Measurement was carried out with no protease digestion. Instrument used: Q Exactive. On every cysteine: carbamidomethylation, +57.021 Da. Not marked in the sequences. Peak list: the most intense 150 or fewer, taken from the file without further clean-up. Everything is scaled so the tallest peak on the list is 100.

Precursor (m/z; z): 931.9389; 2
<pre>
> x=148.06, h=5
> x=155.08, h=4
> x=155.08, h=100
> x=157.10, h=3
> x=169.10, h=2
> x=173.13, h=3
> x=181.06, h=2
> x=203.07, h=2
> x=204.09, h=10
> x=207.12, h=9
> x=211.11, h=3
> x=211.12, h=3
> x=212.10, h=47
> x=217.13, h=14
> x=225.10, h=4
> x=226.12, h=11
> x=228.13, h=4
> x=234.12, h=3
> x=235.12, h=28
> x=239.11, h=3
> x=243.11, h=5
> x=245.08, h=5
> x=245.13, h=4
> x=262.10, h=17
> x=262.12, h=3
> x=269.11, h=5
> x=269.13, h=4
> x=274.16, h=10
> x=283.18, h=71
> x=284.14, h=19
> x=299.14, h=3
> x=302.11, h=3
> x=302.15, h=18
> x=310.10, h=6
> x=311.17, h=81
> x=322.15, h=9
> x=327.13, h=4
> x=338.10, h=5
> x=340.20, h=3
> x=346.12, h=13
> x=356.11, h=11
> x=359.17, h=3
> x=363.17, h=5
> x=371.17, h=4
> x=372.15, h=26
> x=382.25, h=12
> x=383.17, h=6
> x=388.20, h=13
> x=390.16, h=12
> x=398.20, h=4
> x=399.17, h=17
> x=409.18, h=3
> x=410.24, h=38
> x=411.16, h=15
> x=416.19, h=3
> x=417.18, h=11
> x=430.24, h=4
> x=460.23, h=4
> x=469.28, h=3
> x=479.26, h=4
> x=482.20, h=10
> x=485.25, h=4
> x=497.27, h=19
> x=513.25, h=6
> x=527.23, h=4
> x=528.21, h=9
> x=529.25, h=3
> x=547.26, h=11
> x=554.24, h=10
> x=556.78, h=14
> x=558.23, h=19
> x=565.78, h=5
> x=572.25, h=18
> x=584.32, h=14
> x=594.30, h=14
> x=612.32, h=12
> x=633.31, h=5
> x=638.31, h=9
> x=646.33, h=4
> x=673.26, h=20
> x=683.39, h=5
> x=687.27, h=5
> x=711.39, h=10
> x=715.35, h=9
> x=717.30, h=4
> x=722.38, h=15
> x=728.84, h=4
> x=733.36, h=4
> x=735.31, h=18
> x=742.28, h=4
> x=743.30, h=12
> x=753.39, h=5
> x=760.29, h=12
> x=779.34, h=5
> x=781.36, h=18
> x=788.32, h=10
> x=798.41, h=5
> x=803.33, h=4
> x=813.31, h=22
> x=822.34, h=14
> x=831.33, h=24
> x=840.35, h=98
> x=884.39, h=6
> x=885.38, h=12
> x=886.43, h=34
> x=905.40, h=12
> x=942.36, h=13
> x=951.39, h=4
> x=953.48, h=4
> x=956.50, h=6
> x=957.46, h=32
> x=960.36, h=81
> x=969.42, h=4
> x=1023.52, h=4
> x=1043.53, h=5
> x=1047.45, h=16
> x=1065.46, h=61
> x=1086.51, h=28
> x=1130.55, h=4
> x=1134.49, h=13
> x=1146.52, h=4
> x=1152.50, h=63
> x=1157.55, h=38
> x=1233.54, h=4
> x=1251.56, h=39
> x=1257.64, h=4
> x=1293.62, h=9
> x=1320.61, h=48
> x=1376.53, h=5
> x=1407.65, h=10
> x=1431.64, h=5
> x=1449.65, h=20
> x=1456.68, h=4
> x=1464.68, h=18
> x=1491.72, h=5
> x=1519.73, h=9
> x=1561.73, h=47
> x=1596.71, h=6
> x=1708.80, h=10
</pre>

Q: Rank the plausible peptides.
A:
- GPFPGGVVSPQPHSSYYS (confidence 0.99)

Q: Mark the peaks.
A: 269.11 (y2), 743.30 (y6), 840.35 (y7), 1065.46 (y9), 1152.50 (y10), 1251.56 (y11), 1407.65 (y13), 1464.68 (y14), 1561.73 (y15), 781.36 (y15²⁺), 1708.80 (y16), 155.08 (b2), 302.15 (b3), 513.25 (b6), 612.32 (b7), 711.39 (b8), 798.41 (b9), 1023.52 (b11), 1257.64 (b13), 822.34 (y7-H2O), 951.39 (y8-NH3), 1047.45 (y9-H2O), 1134.49 (y10-H2O), 1233.54 (y11-H2O), 284.14 (b3-H2O), 594.30 (b7-H2O), 274.16 (a3), 485.25 (a6), 584.32 (a7), 683.39 (a8), 212.10 (internal-PGG), 311.17 (internal-PGGV), 322.15 (internal-PHS), 359.17 (internal-FPGG), 409.18 (internal-PHSS), 410.24 (internal-PGGVV), 460.23 (internal-PQPH), 497.27 (internal-PGGVVS), 547.26 (internal-PQPHS), 572.25 (internal-PHSSY), 735.31 (internal-PHSSYY)

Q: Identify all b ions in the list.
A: b2, b3, b6, b7, b8, b9, b11 and b13.

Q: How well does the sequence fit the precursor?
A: Theoretical m/z 931.9390; mass error -0.1 ppm.